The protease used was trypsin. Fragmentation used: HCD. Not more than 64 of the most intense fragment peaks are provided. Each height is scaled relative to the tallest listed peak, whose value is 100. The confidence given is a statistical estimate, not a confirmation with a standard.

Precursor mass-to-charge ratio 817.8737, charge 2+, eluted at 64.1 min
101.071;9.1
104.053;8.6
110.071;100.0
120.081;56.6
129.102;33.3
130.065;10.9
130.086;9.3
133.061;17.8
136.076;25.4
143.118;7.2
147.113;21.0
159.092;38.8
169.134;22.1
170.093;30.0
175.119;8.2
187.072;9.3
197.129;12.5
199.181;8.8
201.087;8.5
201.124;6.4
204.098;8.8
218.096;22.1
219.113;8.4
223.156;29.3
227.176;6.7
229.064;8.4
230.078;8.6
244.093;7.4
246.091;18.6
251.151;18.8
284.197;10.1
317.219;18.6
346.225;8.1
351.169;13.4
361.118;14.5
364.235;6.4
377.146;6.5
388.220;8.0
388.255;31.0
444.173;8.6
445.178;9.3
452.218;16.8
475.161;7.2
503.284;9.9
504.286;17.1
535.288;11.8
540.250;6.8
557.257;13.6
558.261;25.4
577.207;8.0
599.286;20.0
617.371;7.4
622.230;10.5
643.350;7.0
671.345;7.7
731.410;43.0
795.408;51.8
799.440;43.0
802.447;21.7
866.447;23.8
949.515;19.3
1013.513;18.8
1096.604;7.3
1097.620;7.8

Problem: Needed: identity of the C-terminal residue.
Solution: It is lysine (K).

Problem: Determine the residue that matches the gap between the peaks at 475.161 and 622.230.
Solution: The observed gap, 147.069, agrees with the residue mass of phenylalanine (F), 147.068.

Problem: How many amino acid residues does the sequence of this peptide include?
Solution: 14 residues in total.

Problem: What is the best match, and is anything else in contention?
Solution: NMDNFFAPVFTM[Oxidation]GK
Estimated confidence: 0.99

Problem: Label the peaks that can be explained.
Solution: 147.113 -> y1 | 351.169 -> y3 | 452.218 -> y4 | 599.286 -> y5 | 795.408 -> y7 | 866.447 -> y8 | 1013.513 -> y9 | 246.091 -> b2 | 361.118 -> b3 | 475.161 -> b4 | 622.230 -> b5 | 129.102 -> y1-H2O | 130.086 -> y1-NH3 | 388.220 -> y4-CH4SO | 535.288 -> y5-CH4SO | 731.410 -> y7-CH4SO | 802.447 -> y8-CH4SO | 949.515 -> y9-CH4SO | 229.064 -> b2-NH3 | 218.096 -> a2 | 377.146 -> internal DNF | 104.053 -> Imm-M | 120.081 -> Imm-F

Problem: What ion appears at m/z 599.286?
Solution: It is y5 at m/z 599.286: the last 5 residues (FTMGK), charge 1+.

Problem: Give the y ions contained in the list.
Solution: y1, y3, y4, y5, y7, y8 and y9.